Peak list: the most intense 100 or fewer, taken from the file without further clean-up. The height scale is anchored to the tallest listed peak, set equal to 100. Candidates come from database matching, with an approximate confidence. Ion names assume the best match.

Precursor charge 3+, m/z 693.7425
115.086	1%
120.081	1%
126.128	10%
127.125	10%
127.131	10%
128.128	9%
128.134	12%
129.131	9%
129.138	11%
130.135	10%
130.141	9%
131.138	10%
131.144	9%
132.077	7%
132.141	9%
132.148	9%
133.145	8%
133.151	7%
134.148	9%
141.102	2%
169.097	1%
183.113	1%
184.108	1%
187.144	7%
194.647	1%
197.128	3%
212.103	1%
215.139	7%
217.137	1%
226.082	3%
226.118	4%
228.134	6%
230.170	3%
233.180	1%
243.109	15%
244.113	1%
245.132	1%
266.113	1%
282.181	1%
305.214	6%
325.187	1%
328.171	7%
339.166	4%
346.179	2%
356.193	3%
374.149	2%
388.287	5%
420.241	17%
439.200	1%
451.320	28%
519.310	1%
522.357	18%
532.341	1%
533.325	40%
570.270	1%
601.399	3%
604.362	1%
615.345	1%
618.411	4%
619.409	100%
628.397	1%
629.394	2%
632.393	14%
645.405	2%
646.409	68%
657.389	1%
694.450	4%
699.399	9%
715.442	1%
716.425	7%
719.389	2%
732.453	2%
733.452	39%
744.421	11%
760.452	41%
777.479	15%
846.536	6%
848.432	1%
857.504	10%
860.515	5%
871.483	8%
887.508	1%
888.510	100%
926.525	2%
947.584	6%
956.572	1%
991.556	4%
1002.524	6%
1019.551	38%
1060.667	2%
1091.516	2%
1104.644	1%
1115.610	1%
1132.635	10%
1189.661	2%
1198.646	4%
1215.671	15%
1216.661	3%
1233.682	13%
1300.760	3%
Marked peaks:
| m/z | ion |
|---|---|
| 451.320 | y1 +K[+304.2071] |
| 522.357 | y2 +A |
| 619.409 | y3 +P |
| 733.452 | y4 +N |
| 846.536 | y5 +I |
| 947.584 | y6 +T |
| 1060.667 | y7 +L |
| 420.241 | b1 +[+304.2071]-N[+0.9840] |
| 533.325 | b2 +L |
| 646.409 | b3 +I |
| 760.452 | b4 +N |
| 888.510 | b5 +Q |
| 1019.551 | b6 +M |
| 1132.635 | b7 +L |
| 1233.682 | b8 +T |
| 601.399 | y3-H2O |
| 715.442 | y4-H2O |
| 716.425 | y4-NH3 |
| 628.397 | b3-H2O |
| 871.483 | b5-NH3 |
| 1002.524 | b6-NH3 |
| 1115.610 | b7-NH3 |
| 1215.671 | b8-H2O |
| 618.411 | a3 |
| 732.453 | a4 |
| 860.515 | a5 |
| 991.556 | a6 |
| 1104.644 | a7 |
| 141.102 | internal PA-CO |
| 169.097 | internal PA |
| 184.108 | internal NP-CO |
| 187.144 | internal LT-CO |
| 197.128 | internal LT-H2O |
| 212.103 | internal NP |
| 215.139 | internal LT |
| 217.137 | internal ML-CO |
| 228.134 | internal IN |
| 243.109 | internal NQ |
| 245.132 | internal ML |
| 325.187 | internal INP |
| 328.171 | internal MLT-H2O |
| 346.179 | internal MLT |
| 356.193 | internal INQ |
| 374.149 | internal NQM |
| 305.214 | whole tag |
| 126.128 | reporter ion |
| 127.125 | reporter ion |
| 127.131 | reporter ion |
| 128.128 | reporter ion |
| 128.134 | reporter ion |
| 129.131 | reporter ion |
| 129.138 | reporter ion |
| 130.135 | reporter ion |
| 130.141 | reporter ion |
| 131.138 | reporter ion |
| 131.144 | reporter ion |
| 132.141 | reporter ion |
| 132.148 | reporter ion |
| 133.145 | reporter ion |
| 133.151 | reporter ion |
| 134.148 | reporter ion |
| 244.113 | internal NQ isotope |
Likeliest peptide: [+304.2071]-N[+0.9840]LINQMLTINPAK[+304.2071]
Certainty: very strong
Lower-ranked matches: -
PTMs: a TMTpro tag on the N-terminus, deamidation on N1 and a TMTpro tag on K13
Chemical formula: C80[13C]14H161N19[15N]4O26S
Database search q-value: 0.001
Precursor neutral mass: 2078.206 Da
Order not shown by the fragments: none

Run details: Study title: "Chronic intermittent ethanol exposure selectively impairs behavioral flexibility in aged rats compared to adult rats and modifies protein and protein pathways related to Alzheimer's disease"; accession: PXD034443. The sample derives from Rattus norvegicus. Sample details: material: hippocampus; time: young adult (8 weeks old at start); tmt mix: ethanol gavage and water gavage rats; fraction: 18. Proteolysis was carried out with trypsin. The instrument was Q Exactive HF.